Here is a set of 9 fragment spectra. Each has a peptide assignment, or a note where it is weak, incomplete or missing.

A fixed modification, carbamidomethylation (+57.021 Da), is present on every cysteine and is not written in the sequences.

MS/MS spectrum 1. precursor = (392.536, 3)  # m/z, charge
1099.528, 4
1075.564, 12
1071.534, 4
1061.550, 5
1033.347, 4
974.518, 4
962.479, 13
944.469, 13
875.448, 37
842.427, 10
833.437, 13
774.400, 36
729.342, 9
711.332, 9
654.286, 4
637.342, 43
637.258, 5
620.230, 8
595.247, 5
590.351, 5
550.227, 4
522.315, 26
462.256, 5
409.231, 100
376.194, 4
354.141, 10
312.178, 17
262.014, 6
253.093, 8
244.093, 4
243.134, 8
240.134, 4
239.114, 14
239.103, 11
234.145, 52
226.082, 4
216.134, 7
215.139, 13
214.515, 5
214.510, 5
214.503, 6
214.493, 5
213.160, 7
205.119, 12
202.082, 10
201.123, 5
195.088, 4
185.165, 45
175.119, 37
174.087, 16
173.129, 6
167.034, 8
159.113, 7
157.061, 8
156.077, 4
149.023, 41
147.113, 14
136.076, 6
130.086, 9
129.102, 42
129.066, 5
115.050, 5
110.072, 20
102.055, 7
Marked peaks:
H immonium	110.072
int VT-CO	173.129
a2	174.087
y1	175.119
int VT	201.123
b2	202.082
y3++	205.119
int TH	239.114
int HD	253.093
y2	312.178
int THD	354.141
y3	409.231
y4	522.315
b6-NH3	637.258
y5	637.342
b6	654.286
y6	774.400
y7	875.448
y8	974.518
y9	1061.550
Proposed peptides:
  NSVTHDIPHR [very high]
Modifications: none
Molecular formula: C49H78N18O16
Backbone bonds with an ion: 9 of 9
Residues the ladder does not order: none

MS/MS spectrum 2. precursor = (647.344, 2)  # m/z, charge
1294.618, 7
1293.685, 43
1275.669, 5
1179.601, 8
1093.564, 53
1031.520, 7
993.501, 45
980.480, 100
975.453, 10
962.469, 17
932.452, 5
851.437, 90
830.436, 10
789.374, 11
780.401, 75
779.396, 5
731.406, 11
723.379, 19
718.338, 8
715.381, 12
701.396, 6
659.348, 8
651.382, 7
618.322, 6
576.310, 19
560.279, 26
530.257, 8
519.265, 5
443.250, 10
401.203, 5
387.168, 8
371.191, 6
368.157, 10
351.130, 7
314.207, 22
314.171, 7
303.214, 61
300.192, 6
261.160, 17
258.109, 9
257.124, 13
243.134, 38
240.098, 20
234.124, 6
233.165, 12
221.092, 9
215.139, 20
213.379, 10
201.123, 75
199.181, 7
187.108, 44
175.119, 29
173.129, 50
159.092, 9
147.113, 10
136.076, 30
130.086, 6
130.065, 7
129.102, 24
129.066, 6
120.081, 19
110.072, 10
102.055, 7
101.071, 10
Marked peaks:
int AG-CO	101.071
E immonium	102.055
F immonium	120.081
int AG	129.066
a2	173.129
y1	175.119
b2	201.123
int IE-CO	215.139
int EAG-H2O	240.098
int IE	243.134
int EAG	258.109
y2	303.214
int IEA	314.171
b3	314.207
int IEAG	371.191
b4	443.250
y5	576.310
y6	723.379
y7	780.401
y8	851.437
y9-H2O	962.469
y9	980.480
y10	1093.564
prec	1293.685
Proposed peptides:
  SLIEAGFSADKR [very high]
Modifications: none
Molecular formula: C56H92N16O19
Backbone bonds with an ion: 8 of 11
Residues the ladder does not order: S1-L2, S8-D10

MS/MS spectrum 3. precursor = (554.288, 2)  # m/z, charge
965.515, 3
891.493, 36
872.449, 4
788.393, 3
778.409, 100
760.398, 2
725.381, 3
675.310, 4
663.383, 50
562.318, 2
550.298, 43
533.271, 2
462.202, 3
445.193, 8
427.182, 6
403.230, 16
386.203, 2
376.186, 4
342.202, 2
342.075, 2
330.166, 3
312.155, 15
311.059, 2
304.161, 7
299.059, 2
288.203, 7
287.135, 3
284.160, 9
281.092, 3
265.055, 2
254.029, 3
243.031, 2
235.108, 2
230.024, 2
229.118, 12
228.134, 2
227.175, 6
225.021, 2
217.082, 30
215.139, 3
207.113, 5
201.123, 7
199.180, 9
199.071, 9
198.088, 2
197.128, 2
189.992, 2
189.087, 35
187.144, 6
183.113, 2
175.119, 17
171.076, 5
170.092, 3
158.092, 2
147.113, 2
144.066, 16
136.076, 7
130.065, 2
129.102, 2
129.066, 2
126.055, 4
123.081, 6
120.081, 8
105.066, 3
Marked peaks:
F immonium	120.081
y1-NH3	158.092
y1	175.119
int TI-CO	187.144
a2	189.087
int TI-H2O	197.128
b2-H2O	199.071
int ID-CO	201.123
int TI	215.139
b2	217.082
int ID	229.118
y2-NH3	287.135
y2	304.161
b3-H2O	312.155
b3	330.166
int IDL	342.202
int DLF	376.186
y3-NH3	386.203
y3	403.230
b4-H2O	427.182
b4	445.193
y4-NH3	533.271
y4	550.298
y5	663.383
y6-H2O	760.398
y6	778.409
y7	891.493
Proposed peptides:
  DTIDLFVER [very high]
Modifications: none
Molecular formula: C49H78N12O17
Backbone bonds with an ion: 7 of 8
Residues the ladder does not order: D1-T2

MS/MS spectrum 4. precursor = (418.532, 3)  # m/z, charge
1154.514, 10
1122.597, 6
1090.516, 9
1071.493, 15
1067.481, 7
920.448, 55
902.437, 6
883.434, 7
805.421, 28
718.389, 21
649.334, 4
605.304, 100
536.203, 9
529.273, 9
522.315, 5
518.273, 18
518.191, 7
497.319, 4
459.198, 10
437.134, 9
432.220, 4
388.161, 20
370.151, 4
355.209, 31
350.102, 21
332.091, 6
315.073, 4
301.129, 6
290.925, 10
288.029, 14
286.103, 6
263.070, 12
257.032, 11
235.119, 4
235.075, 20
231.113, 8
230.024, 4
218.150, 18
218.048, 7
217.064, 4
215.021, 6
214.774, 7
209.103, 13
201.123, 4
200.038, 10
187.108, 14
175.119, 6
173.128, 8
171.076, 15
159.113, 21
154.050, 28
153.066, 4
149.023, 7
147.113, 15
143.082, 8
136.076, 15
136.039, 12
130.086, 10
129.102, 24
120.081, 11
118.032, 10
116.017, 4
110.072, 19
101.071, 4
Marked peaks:
H immonium	110.072
y1-H2O	129.102
y1-NH3	130.086
Y immonium	136.076
y1	147.113
a2	159.113
b2	187.108
y2-NH3	201.123
int HA	209.103
int SM[Oxidation]-H2O	217.064
y2	218.150
int SM[Oxidation]	235.075
int M[Oxidation]D	263.070
int YH	301.129
int SM[Oxidation]D-H2O	332.091
int SM[Oxidation]D	350.102
y3	355.209
int SYH-H2O	370.151
int SYH	388.161
int SM[Oxidation]DS	437.134
int SYHA	459.198
b5-H2O	518.191
y4	518.273
b5	536.203
y5	605.304
y6	718.389
y7	805.421
y8-H2O	902.437
y8	920.448
y9	1067.481
y10-CH4SO	1090.516
y10	1154.514
Proposed peptides:
  VSM[Oxidation]DSISYHAK [very high]
Modifications: oxidation on M3
Molecular formula: C53H84N14O19S
Backbone bonds with an ion: 10 of 10
Residues the ladder does not order: none

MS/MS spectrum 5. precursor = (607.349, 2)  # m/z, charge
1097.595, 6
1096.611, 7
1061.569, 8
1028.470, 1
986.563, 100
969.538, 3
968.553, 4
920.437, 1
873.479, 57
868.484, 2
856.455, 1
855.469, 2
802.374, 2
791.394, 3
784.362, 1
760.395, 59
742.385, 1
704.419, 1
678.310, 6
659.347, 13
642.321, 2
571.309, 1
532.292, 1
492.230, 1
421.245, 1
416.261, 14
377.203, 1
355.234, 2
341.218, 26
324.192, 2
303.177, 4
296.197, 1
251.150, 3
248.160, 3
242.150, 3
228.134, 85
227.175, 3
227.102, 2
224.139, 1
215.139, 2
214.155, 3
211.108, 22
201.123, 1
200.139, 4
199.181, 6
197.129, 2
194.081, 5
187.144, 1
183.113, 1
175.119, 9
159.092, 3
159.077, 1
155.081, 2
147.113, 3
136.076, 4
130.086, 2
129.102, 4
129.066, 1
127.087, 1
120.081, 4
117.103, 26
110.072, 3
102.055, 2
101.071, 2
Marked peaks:
Q immonium	101.071
y1	175.119
int LT-CO	187.144
int LT-H2O	197.129
int LL-CO	199.181
a2	200.139
b2-NH3	211.108
int QL-CO	214.155
int LT	215.139
int LL	227.175
b2	228.134
int QL	242.150
y2	303.177
b3-NH3	324.192
b3	341.218
int QLL	355.234
y3	416.261
y5-NH3	642.321
y5	659.347
y6-H2O	742.385
y6	760.395
y7-H2O	855.469
y7-NH3	856.455
y7	873.479
y8-H2O	968.553
y8-NH3	969.538
y8	986.563
y9-H2O	1096.611
y9-NH3	1097.595
Proposed peptides:
  VQLLTQDLQR [very high]
Modifications: none
Molecular formula: C52H92N16O17
Backbone bonds with an ion: 7 of 9
Residues the ladder does not order: V1-Q2, Q6-D7

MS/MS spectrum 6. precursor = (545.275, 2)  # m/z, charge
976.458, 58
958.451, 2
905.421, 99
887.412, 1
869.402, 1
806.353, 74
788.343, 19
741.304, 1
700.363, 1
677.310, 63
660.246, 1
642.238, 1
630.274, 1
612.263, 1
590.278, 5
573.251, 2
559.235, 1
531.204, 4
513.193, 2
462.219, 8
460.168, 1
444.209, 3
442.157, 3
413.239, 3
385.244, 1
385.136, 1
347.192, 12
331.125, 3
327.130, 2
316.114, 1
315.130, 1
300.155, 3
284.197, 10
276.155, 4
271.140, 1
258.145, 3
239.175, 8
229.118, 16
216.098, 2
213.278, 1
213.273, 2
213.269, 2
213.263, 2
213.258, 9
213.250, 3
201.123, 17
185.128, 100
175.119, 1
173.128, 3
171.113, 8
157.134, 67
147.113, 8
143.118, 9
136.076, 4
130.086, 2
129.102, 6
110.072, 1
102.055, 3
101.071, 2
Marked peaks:
Q immonium	101.071
E immonium	102.055
y1-H2O	129.102
y1-NH3	130.086
int AV-CO	143.118
y1	147.113
a2	157.134
int AV	171.113
b2	185.128
int VE-CO	201.123
int SQ	216.098
int VE	229.118
y2-H2O	258.145
y2	276.155
b3	284.197
int AVE	300.155
int QDA	315.130
int DAE	316.114
int SQD	331.125
y3	347.192
a4	385.244
b4	413.239
y4-H2O	444.209
int ESQD	460.168
y4	462.219
y5-NH3	573.251
y5	590.278
y6	677.310
y7-H2O	788.343
y7	806.353
y8-H2O	887.412
y8	905.421
y9-H2O	958.451
y9	976.458
Proposed peptides:
  IAVESQDAEK [very high]
Modifications: none
Molecular formula: C45H76N12O19
Backbone bonds with an ion: 9 of 9
Residues the ladder does not order: none

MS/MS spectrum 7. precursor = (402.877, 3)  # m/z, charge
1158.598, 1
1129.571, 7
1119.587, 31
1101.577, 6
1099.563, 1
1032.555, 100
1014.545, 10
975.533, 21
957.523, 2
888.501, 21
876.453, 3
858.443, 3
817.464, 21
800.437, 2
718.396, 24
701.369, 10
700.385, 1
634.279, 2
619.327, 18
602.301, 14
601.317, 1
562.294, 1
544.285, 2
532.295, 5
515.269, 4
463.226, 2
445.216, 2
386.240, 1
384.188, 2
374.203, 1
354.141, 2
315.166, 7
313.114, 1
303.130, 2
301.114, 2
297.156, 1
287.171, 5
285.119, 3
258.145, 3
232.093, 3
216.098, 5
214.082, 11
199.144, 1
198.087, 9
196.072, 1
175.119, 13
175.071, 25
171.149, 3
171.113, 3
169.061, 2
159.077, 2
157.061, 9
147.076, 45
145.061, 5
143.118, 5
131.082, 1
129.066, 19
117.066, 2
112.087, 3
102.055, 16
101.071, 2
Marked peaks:
int GA-CO	101.071
int SG-CO	117.066
int GA	129.066
int AV-CO	143.118
int SG	145.061
a2	147.076
b2-H2O	157.061
int AV	171.113
b2	175.071
int SGA-H2O	198.087
b3-H2O	214.082
int SGA	216.098
b3	232.093
b4-H2O	285.119
b4	303.130
int SGAV	315.166
b5-H2O	384.188
y8-H2O	957.523
y8	975.533
y9-H2O	1014.545
y9	1032.555
y10-H2O	1101.577
y10	1119.587
Proposed peptides:
  SSGAVIDMWIK [moderate]

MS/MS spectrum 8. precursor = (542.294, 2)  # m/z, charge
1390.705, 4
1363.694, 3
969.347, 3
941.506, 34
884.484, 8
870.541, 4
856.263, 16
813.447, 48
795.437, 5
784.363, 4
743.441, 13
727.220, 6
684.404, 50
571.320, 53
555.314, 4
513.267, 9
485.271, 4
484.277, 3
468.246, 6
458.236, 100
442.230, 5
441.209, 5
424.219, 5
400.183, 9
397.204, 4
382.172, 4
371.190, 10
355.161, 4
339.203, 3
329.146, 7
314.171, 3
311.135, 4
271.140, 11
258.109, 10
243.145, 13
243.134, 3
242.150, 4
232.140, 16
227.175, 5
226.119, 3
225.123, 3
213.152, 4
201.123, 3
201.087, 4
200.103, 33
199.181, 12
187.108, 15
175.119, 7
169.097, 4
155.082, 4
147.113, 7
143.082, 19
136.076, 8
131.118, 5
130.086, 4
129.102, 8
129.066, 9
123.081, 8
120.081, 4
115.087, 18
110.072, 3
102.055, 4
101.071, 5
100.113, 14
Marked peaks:
int AG-CO	101.071
E immonium	102.055
a2	115.087
int AG	129.066
b2	143.082
y1	175.119
int LL-CO	199.181
b3	200.103
int AE	201.087
int EL-H2O	225.123
int LL	227.175
y2	232.140
int EL	243.134
a4	243.145
int GAE	258.109
b4	271.140
int AEL	314.171
int AGAE	329.146
int GAEL	371.190
b5-H2O	382.172
b5	400.183
y4-NH3	441.209
y4	458.236
a6	485.271
b6	513.267
y5	571.320
y6	684.404
y7-H2O	795.437
y7	813.447
y8	884.484
y9	941.506
Proposed peptides:
  AAGAELLPEGR [very high]
Modifications: none
Molecular formula: C46H78N14O16
Backbone bonds with an ion: 8 of 10
Residues the ladder does not order: P8-E9

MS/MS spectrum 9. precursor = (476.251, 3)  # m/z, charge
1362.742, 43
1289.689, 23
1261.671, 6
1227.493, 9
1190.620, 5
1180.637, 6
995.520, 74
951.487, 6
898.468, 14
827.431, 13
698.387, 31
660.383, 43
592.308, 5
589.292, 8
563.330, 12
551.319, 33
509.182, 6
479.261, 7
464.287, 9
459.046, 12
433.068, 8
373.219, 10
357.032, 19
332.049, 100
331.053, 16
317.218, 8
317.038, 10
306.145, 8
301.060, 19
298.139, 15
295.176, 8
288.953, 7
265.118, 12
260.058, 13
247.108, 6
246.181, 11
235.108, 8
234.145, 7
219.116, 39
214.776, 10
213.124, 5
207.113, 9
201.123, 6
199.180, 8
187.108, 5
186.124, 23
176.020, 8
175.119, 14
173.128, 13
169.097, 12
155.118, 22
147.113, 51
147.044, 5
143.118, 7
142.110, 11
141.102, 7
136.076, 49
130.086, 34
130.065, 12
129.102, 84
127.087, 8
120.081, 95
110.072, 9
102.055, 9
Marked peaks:
E immonium	102.055
F immonium	120.081
y1-H2O	129.102
y1-NH3	130.086
y1	147.113
a2	219.116
y2	246.181
b2	247.108
int PAE	298.139
int SFA	306.145
y3	317.218
y4	464.287
y5	551.319
y6	698.387
y7	827.431
y8	898.468
y9	995.520
y11	1180.637
Proposed peptides:
  M[Oxidation]VGKPAEFSFAVK [very high]
Modifications: oxidation on M1
Molecular formula: C66H103N15O18S
Backbone bonds with an ion: 10 of 12
Residues the ladder does not order: M1-V2, G3-K4

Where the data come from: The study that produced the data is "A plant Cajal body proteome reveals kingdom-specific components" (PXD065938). Organism: Nicotiana benthamiana. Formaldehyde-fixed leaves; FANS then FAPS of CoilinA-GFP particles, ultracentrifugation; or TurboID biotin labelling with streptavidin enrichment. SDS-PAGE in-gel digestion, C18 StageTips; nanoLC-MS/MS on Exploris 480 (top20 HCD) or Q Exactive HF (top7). Proteins were cut into peptides with trypsin. The peak lists were processed by MaxQuant, which moves fragments of known charge to their 1+ m/z.